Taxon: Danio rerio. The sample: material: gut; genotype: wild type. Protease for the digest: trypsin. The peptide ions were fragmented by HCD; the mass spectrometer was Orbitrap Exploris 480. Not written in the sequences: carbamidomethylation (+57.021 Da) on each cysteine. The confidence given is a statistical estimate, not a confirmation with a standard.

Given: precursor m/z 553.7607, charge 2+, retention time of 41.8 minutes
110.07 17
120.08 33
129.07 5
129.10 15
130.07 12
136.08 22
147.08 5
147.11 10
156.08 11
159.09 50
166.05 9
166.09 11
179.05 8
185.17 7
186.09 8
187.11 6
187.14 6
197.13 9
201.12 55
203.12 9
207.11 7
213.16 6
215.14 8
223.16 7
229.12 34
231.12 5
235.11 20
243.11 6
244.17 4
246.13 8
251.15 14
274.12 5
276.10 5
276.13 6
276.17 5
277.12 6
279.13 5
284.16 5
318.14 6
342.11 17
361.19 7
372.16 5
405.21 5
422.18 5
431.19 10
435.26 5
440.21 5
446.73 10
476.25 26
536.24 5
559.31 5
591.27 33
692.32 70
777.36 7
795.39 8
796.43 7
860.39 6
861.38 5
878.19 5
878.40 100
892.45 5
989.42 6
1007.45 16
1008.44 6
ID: VEWTDAERT - 0.99
Chemical formula: C47H71N13O18; Theoretical neutral mass: 1105.5040 Da; Precursor mass error: +2.6 ppm; Measured neutral mass: 1105.507 Da
Fragment annotation: W immonium 159.09; a2 201.12; b2 229.12; y2 276.17; y3 405.21; y7-17^2 431.19; y4 476.25; y5 591.27; y6 692.32; y7-18 860.39; y7-17 861.38; y7 878.40; y8 1007.45